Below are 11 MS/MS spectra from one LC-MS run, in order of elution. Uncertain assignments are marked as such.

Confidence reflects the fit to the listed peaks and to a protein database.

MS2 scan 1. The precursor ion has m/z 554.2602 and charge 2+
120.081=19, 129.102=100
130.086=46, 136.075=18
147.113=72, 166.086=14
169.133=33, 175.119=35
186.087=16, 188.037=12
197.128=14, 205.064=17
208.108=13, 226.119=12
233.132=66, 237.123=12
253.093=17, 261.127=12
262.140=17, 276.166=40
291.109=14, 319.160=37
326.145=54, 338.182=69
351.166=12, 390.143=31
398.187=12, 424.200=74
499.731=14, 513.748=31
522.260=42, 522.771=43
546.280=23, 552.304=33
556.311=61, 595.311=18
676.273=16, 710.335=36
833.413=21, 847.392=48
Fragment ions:
147.113  y1
262.140  y2
319.160  y3
595.311  y5
710.335  y6
847.392  y7
424.200  y7²⁺
261.127  b2
398.187  b3
676.273  b5
129.102  y1-H2O
130.086  y1-NH3
197.128  b2-CH4SO
233.132  a2
522.260  precursor-CH4SO²⁺
136.075  immonium Y
Assignment: M[+15.9949]LHDYIGDK (99%)
PTMs: oxidation on M1
Precursor error: -0.7 ppm
Explained intensity: 49%
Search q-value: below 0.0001

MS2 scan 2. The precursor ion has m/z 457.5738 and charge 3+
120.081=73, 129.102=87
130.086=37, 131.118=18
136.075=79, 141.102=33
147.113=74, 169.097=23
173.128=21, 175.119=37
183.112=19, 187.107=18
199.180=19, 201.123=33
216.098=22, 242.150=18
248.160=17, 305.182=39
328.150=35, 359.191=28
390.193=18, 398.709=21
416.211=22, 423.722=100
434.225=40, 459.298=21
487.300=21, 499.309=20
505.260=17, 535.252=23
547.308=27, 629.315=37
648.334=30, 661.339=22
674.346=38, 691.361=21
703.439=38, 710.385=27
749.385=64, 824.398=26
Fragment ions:
147.113  y1
248.160  y2
305.182  y3
434.225  y4
710.385  y6
629.315  y10²⁺
547.308  b4
661.339  b5
824.398  b6
129.102  y1-H2O
130.086  y1-NH3
416.211  y4-H2O
136.075  immonium Y
Assignment: LNRYNYIEGTK (99%)
PTMs: none
Precursor error: +0.4 ppm
Explained intensity: 39%
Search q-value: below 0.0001
Protein's organism: Homo sapiens

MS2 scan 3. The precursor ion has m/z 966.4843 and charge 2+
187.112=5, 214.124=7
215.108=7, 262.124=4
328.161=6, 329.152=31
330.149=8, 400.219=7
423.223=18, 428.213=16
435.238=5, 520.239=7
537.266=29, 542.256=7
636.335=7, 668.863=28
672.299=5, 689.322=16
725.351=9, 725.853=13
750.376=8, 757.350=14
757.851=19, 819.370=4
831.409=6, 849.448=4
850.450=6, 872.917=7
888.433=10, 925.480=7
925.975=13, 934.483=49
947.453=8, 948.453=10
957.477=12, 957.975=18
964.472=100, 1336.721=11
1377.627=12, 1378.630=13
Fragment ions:
435.238  y3
1377.627  y11
689.322  y11²⁺
934.483  precursor-CH4SO²⁺
957.477  precursor-H2O²⁺
957.975  precursor-NH3²⁺
1378.630  y11 isotope
Assignment: ARVEVERDNLAEDIM[+15.9949]R (60%)

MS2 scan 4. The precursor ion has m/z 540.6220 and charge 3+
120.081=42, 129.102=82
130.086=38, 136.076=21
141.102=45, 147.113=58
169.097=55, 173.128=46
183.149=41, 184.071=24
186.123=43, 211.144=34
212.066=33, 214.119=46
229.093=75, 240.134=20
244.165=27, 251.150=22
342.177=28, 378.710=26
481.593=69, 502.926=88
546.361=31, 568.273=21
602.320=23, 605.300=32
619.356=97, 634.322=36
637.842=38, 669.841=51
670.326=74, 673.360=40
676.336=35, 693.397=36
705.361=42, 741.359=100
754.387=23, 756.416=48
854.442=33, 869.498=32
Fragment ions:
147.113  y1
546.361  y5
693.397  y6
634.322  y12²⁺
669.841  y13²⁺
705.361  y14²⁺
502.926  y15³⁺
211.144  b2
129.102  y1-H2O
130.086  y1-NH3
602.320  y12-CH4SO²⁺
637.842  y13-CH4SO²⁺
673.360  y14-CH4SO²⁺
183.149  a2
214.119  internal GVG
240.134  internal PAA
Assignment: LPAAGVGDM[+15.9949]VM[+15.9949]ATVKK (90%)
PTMs: oxidation on M9 and oxidation on M11
Precursor error: +1.2 ppm
Explained intensity: 40%
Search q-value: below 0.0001
Protein's organism: Homo sapiens

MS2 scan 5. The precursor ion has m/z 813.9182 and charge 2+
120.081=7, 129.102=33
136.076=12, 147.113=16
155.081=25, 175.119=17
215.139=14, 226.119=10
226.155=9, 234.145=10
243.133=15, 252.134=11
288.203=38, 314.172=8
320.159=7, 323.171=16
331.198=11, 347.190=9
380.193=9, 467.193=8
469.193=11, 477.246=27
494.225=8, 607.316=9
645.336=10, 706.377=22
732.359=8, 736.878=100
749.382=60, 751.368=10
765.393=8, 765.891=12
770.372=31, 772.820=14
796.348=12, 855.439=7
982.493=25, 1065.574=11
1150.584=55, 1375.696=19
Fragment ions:
175.119  y1
288.203  y2
982.493  y9
1150.584  y11
1375.696  y13
736.878  y14²⁺
765.393  y15²⁺
155.081  b2
252.134  b3
477.246  b5
645.336  b7
226.119  internal PQ
323.171  internal PPQ
380.193  internal GPPQ
765.891  y15²⁺ isotope
Assignment: PGPPQPAPAPEGQDLR (90%)
PTMs: none
Precursor error: +3.5 ppm
Explained intensity: 51%

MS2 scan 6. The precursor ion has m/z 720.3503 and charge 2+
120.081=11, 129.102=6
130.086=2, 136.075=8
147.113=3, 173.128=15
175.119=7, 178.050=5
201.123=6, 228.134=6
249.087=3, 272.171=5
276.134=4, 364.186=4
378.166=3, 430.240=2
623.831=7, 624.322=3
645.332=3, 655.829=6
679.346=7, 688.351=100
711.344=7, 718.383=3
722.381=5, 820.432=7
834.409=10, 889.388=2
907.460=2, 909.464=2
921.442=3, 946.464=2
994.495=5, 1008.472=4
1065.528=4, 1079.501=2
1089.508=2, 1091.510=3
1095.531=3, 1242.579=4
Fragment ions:
175.119  y1
655.829  y11²⁺
946.464  b8
430.240  y4-CH4SO
623.831  y11-CH4SO²⁺
688.351  precursor-CH4SO²⁺
711.344  precursor-H2O²⁺
120.081  immonium F
Assignment: EGVREVFEM[+15.9949]ATR (90%)
PTMs: oxidation on M9
Precursor error: -1.0 ppm
Explained intensity: 50%
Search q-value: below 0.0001
Protein's organism: Homo sapiens

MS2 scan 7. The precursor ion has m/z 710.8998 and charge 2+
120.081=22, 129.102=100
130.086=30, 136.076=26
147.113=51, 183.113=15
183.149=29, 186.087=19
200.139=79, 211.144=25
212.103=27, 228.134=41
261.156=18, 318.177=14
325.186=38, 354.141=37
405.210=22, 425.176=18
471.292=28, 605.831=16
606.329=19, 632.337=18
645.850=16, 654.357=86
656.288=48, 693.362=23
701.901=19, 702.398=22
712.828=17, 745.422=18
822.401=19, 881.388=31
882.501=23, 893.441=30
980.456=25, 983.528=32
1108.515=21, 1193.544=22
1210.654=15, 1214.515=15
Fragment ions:
147.113  y1
261.156  y2
318.177  y3
405.210  y4
632.337  y6
745.422  y7
983.528  y9
1210.654  y11
605.831  y11²⁺
654.357  y12²⁺
211.144  b2
325.186  b3
129.102  y1-H2O
130.086  y1-NH3
645.850  y12-NH3²⁺
183.149  a2
701.901  precursor-H2O²⁺
606.329  y11²⁺ isotope
702.398  precursor-H2O²⁺ isotope
Assignment: LPNLTHLNLSGNK (99%)
PTMs: none
Precursor error: +1.1 ppm
Explained intensity: 50%
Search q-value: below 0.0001
Protein's organism: Homo sapiens
Probably mixed in: NLDNAAEAAEQFK/2 at m/z 710.84, with b2 228.134, y6 693.362, y7 822.401, y8 893.441, y11 1193.544

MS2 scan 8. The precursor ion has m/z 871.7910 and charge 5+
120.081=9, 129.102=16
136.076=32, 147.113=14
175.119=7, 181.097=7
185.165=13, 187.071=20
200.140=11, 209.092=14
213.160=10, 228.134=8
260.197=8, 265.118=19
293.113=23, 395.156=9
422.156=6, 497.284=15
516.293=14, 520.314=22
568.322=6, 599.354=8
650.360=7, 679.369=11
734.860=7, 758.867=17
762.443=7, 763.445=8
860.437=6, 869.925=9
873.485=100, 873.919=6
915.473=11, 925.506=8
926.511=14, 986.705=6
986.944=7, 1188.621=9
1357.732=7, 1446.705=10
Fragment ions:
175.119  y1
599.354  y5
915.473  y8-H2O
209.092  b2-H2O
395.156  b4-H2O
120.081  immonium F
136.076  immonium Y
Assignment: EPGEYAVHIM[+15.9949]C[+57.0215]DDEDIKDSPYM[+15.9949]AFIHPATGGYNPDLVR (60%)

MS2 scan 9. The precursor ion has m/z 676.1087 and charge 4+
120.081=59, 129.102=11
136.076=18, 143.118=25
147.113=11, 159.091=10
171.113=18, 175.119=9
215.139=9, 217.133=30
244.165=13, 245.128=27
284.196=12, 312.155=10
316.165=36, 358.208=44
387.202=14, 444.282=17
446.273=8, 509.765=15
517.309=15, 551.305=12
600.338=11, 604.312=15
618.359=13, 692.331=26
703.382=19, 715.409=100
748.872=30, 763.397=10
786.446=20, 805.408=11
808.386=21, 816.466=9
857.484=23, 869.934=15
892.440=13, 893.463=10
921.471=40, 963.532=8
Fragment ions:
147.113  y1
444.282  y4
604.312  y5
703.382  y6
816.466  y7
963.532  y8
692.331  b12²⁺
748.872  b13²⁺
805.408  b14²⁺
869.934  b15²⁺
129.102  y1-H2O
120.081  immonium F
Assignment: KTEEPPRDFDPALLEFLVC[+57.0215]PLSK (90%)
PTMs: carbamidomethylation on C19
Precursor error: +8.3 ppm
Explained intensity: 28%
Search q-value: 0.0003
Protein's organism: Homo sapiens

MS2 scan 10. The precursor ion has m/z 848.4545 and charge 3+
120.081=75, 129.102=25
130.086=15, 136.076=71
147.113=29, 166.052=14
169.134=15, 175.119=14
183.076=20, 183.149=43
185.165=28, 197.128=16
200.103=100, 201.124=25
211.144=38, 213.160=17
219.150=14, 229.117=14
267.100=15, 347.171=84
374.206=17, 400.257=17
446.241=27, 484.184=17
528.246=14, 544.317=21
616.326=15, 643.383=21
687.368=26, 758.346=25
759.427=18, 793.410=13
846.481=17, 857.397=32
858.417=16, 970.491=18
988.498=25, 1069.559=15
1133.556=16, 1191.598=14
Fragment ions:
147.113  y1
528.246  y4
758.346  y6
970.491  y8
1133.556  y9
213.160  b2
129.102  y1-H2O
130.086  y1-NH3
793.410  y7-CH4SO
1069.559  y9-CH4SO
185.165  a2
374.206  internal PLY
643.383  internal PLYAVV
120.081  immonium F
136.076  immonium Y
Assignment: LVPLYAVVSEEPIYIVTEFM[+15.9949]SK (90%)
PTMs: oxidation on M20
Precursor error: +5.3 ppm
Explained intensity: 38%
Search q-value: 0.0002
Protein's organism: Homo sapiens

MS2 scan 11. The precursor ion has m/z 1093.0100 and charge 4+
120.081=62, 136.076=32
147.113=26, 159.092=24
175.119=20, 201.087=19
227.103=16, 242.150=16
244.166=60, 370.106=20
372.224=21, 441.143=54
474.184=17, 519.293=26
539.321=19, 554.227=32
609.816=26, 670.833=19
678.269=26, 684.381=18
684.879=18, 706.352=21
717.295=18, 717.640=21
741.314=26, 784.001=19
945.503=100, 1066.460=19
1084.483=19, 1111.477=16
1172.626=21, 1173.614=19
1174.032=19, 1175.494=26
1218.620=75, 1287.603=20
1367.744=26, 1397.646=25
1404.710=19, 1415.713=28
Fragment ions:
147.113  y1
244.166  y2
372.224  y4
519.293  y5
945.503  y9
1172.626  y11
1415.713  y13
1175.494  b21²⁺
120.081  immonium F
Assignment: QQM[+15.9949]AEEM[+15.9949]VEAAGEDERELAAEMAAAFLNENLPESIFGAPK (45%) / QQMAEEM[+15.9949]VEAAGEDERELAAEM[+15.9949]AAAFLNENLPESIFGAPK (10%) / QQM[+15.9949]AEEMVEAAGEDERELAAEM[+15.9949]AAAFLNENLPESIFGAPK (5%)

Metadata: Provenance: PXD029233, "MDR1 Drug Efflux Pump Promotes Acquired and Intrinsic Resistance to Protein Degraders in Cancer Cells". Sampled organism(s): Homo sapiens. The sample: strain: SUM159; material: cancer cells; resistance: MZ1-resistant; extract: total proteome. Cleaved with trypsin. Method used for fragmentation: HCD.